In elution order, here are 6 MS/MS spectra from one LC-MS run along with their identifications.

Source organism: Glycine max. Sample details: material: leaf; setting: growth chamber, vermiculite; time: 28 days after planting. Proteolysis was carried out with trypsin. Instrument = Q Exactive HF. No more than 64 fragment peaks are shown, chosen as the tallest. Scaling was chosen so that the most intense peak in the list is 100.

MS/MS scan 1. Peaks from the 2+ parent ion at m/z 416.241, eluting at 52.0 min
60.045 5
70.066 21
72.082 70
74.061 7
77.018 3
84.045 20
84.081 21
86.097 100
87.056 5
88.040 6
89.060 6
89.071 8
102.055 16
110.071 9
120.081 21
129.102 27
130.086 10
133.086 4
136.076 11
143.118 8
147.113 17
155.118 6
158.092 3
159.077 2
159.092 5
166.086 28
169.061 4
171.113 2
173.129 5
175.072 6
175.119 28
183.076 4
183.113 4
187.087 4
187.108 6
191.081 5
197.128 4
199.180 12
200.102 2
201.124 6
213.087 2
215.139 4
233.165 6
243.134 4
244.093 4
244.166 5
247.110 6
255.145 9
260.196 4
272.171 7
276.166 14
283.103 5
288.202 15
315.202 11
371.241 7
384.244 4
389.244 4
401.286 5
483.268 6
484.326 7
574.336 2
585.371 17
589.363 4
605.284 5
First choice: VM(ox)TIVPR (confident, 99%)
Peak labels: 70.07: imm P | 72.08: imm V | 74.06: imm T | 86.10: imm L/I | 158.09: y_1-NH3 | 175.12: y_1 | 183.11: b_2-CH4SO | 197.13: internal VP | 215.14: internal TI | 247.11: b_2 | 255.15: y_2-NH3 | 272.17: y_2 | 371.24: y_3 | 384.24: precursor-CH4SO++ | 484.33: y_4 | 585.37: y_5

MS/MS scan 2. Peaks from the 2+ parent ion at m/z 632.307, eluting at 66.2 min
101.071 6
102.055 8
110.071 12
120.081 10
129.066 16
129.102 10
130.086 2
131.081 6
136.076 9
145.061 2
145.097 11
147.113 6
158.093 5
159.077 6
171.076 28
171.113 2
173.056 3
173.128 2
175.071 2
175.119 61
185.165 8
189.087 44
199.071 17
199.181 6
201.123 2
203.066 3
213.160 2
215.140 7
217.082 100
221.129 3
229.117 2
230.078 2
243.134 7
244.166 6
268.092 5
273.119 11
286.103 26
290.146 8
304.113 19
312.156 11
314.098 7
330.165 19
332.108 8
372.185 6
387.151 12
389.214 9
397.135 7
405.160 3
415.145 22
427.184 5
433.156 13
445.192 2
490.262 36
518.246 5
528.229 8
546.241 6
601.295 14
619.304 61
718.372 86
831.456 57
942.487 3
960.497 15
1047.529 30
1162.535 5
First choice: TDSELVETVDR (confident, 99%)
Peak labels: 102.06: imm E | 158.09: y_1-NH3 | 173.13: internal TV-CO | 175.07: internal DS-CO | 175.12: y_1 | 185.17: internal LV-CO | 189.09: a_2 | 199.07: b_2-H2O | 201.12: internal TV | 203.07: internal DS | 213.16: internal LV | 215.14: internal EL-CO | 217.08: b_2 | 229.12: internal VE | 243.13: internal EL | 273.12: y_2-NH3 | 286.10: b_3-H2O | 290.15: y_2 | 304.11: b_3 | 312.16: internal SEL-H2O | 314.10: internal DSE-H2O | 330.17: internal SEL | 332.11: internal DSE | 372.19: y_3-NH3 | 389.21: y_3 | 405.16: a_4 | 415.15: b_4-H2O | 433.16: b_4 | 445.19: internal DSEL | 490.26: y_4 | 518.25: a_5 | 528.23: b_5-H2O | 546.24: b_5 | 601.30: y_5-H2O | 619.30: y_5 | 718.37: y_6 | 831.46: y_7 | 942.49: y_8-H2O | 960.50: y_8 | 1047.53: y_9

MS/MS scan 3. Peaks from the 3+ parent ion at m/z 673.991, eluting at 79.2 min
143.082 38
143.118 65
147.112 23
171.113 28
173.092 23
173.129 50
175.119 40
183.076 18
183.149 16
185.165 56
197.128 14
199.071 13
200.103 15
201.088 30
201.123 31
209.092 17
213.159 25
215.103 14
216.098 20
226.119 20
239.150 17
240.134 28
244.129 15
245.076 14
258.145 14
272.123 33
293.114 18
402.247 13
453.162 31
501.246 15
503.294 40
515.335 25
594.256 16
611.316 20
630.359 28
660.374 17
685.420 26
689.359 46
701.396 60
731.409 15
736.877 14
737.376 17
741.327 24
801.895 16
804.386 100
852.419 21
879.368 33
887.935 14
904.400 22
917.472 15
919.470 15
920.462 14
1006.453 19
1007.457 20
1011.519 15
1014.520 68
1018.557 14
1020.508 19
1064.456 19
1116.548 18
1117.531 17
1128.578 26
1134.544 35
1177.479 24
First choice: AAEAEYEKNPLDADNLTR (confident, 99%)
Peak labels: 143.08: b_2 | 175.12: y_1 | 244.13: a_3 | 272.12: b_3 | 503.29: y_4 | 689.36: y_6 | 804.39: y_7 | 917.47: y_8 | 1006.45: b_9 | 1007.46: b_9 13C | 1014.52: y_9 | 1128.58: y_10

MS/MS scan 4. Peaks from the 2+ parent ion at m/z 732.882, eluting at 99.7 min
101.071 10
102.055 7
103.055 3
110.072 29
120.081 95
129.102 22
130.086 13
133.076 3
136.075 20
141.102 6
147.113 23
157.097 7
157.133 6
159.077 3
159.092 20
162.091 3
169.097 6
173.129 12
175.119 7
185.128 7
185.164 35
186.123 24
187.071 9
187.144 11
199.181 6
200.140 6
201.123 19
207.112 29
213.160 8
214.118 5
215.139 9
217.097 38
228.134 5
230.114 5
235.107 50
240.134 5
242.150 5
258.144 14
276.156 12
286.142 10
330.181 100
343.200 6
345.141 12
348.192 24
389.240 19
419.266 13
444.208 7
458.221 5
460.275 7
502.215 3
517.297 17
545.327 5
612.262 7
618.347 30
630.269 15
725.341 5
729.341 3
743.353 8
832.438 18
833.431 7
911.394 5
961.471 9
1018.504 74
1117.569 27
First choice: FSLVGEVDTGAIEK (confident, 99%)
Peak labels: 102.06: imm E | 120.08: imm F | 129.10: y_1-H2O | 130.09: y_1-NH3 | 147.11: y_1 | 157.10: internal VG | 157.13: internal AI-CO | 159.08: internal TG | 173.13: internal SL-CO | 185.13: internal AI | 185.16: internal LV-CO | 187.07: internal GE | 201.12: internal SL | 207.11: a_2 | 213.16: internal LV | 217.10: b_2-H2O | 230.11: internal TGA | 235.11: b_2 | 242.15: internal GAI | 258.14: y_2-H2O | 276.16: y_2 | 286.14: internal VGE | 330.18: b_3-H2O | 345.14: internal DTGA | 348.19: b_3 | 389.24: y_3 | 460.28: y_4 | 517.30: y_5 | 618.35: y_6 | 832.44: y_8 | 961.47: y_9 | 1018.50: y_10 | 1117.57: y_11

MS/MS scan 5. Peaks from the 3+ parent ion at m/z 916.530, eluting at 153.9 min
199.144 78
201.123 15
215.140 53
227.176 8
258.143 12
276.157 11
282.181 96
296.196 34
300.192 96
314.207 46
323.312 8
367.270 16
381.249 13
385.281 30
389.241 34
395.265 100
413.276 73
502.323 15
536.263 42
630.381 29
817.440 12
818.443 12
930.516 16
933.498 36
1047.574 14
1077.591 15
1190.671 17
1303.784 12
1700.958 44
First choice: VVTIVPPGFHPAILFILSTDGAILEK (probable, 90%)
Peak labels: 199.14: b_2 | 201.12: internal VT | 215.14: internal TI | 227.18: internal IL | 258.14: y_2-H2O | 276.16: y_2 | 282.18: b_3-H2O | 296.20: internal VTI-H2O | 300.19: b_3 | 314.21: internal VTI | 385.28: a_4 | 389.24: y_3 | 395.27: b_4-H2O | 413.28: b_4 | 502.32: y_4 | 536.26: internal PPGFH | 630.38: y_6 | 933.50: y_9

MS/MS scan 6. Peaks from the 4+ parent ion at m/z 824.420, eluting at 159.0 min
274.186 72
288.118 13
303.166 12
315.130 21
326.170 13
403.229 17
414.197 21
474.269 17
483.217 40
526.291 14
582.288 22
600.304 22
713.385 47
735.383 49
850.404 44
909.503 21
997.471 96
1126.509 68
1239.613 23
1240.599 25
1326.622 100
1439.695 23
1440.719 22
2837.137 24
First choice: SVAQDVLPVLTDAFDGNLLSLEFDNFAEVR (probable, 90%)
Peak labels: 274.19: y_2 | 288.12: internal TDA | 315.13: internal AQD | 403.23: y_3 | 414.20: internal VAQD | 474.27: y_4 | 483.22: b_5-H2O | 582.29: b_6-H2O | 600.30: b_6 | 713.39: b_7 | 735.38: y_6 | 850.40: y_7 | 909.50: b_9 | 997.47: y_8 | 1126.51: y_9 | 1239.61: y_10 | 1326.62: y_11 | 1439.70: y_12